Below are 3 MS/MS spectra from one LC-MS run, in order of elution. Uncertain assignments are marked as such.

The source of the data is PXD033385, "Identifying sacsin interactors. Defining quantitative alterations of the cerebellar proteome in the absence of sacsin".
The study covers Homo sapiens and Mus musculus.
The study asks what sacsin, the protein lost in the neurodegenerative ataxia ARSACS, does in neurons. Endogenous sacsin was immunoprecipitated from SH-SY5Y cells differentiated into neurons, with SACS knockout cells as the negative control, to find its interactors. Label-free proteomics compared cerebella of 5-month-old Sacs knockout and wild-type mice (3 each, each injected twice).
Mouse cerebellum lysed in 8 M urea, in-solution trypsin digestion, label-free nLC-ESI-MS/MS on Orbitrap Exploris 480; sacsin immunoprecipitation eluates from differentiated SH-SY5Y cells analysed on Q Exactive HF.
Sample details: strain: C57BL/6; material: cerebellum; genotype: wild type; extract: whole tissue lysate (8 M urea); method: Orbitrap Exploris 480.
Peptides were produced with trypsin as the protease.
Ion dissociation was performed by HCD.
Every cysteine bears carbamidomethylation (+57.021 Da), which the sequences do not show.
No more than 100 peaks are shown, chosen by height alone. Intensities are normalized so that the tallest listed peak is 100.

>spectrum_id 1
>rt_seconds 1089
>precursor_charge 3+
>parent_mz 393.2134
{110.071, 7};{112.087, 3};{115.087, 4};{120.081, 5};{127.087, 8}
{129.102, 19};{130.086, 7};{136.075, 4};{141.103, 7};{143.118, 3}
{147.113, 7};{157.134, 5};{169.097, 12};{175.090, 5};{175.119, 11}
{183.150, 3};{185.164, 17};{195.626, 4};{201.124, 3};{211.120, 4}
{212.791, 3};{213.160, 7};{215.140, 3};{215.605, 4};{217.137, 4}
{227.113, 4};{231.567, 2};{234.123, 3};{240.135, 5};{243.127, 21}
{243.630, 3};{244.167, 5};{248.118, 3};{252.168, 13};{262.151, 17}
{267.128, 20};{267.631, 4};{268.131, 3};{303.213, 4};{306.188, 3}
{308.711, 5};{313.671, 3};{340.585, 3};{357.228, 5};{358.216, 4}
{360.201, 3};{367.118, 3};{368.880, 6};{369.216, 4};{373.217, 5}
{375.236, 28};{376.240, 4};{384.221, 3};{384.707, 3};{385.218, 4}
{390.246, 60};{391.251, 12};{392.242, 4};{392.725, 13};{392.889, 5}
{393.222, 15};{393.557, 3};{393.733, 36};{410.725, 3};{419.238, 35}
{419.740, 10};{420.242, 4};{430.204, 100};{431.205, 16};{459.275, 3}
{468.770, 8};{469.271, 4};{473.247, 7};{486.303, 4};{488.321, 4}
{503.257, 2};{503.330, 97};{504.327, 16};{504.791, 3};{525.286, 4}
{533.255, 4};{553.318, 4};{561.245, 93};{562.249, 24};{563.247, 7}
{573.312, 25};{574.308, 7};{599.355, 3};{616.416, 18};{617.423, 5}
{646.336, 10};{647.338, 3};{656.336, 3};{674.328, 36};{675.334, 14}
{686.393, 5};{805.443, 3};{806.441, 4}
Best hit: no peptide assigned

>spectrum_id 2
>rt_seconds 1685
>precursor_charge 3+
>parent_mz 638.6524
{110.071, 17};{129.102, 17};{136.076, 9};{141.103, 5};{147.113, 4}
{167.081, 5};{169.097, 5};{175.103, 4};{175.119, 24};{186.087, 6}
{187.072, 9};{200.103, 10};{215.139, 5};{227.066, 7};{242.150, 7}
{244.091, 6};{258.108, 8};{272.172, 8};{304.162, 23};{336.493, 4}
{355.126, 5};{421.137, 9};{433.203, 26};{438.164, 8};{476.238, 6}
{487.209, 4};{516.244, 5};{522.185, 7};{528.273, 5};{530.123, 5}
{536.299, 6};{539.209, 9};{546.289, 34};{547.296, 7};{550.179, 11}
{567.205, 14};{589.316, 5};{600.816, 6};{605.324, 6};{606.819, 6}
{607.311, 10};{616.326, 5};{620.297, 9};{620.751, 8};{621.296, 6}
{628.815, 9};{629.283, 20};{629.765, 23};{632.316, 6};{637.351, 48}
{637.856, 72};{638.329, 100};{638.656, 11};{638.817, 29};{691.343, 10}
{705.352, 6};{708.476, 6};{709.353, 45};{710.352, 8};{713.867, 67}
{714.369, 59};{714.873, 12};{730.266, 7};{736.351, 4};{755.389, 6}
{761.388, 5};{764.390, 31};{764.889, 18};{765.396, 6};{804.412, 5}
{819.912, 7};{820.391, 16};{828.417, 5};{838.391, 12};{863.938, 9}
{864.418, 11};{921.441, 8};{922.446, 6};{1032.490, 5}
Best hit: ADAQTPEEVGPSEASLRR with an M+1 precursor
P(correct): 0.90
Not ruled out: none
Peaks accounted for:
175.119 y1
187.072 b2
258.108 b3
487.209 b5
536.299 y10^2
600.816 y11^2
632.316 p-H2O^3
705.352 y13-NH3^2
713.867 y13^2
714.369 y13^2 M+1
714.873 y13^2 M+2
755.389 y14-H2O^2
764.390 y14^2
764.889 y14^2 M+1
765.396 y14^2 M+2
819.912 y15-NH3^2
828.417 y15^2
863.938 y16^2

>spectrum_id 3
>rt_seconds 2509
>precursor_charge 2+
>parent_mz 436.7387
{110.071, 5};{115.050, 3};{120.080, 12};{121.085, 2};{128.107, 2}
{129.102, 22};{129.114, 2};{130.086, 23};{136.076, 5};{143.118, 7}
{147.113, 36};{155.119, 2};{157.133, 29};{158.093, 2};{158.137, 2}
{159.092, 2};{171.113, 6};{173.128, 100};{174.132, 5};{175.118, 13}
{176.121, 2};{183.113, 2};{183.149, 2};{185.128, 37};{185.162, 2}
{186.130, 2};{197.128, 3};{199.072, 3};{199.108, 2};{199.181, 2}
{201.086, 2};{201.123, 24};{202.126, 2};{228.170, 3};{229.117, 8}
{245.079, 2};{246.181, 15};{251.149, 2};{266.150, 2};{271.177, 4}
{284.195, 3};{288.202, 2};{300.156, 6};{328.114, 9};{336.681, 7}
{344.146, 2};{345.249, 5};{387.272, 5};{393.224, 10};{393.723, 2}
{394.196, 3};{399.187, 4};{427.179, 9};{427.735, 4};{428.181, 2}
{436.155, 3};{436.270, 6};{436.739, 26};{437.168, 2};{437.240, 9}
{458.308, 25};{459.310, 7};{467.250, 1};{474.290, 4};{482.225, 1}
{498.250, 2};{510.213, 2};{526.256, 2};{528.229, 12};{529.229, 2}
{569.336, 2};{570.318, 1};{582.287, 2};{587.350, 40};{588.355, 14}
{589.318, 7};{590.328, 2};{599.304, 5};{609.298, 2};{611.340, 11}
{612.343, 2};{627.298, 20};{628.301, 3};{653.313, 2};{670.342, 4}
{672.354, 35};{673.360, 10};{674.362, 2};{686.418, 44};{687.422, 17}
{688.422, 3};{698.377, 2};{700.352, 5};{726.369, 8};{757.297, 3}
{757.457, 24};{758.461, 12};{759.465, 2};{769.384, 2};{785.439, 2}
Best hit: DIGP[Oxidation]EVVK
P(correct): 0.75
Not ruled out: none
Peaks accounted for:
129.102 y1-H2O
130.086 y1-NH3
147.113 y1
201.123 a2
202.126 a2 M+1
228.170 y2-H2O
229.117 b2
246.181 y2
345.249 y3
399.187 b4
427.735 p-H2O^2
436.739 p^2
437.240 p^2 M+1
474.290 y4
510.213 b5-H2O
528.229 b5
529.229 b5 M+1
570.318 y5-NH3
599.304 a6
627.298 b6
628.301 b6 M+1
726.369 b7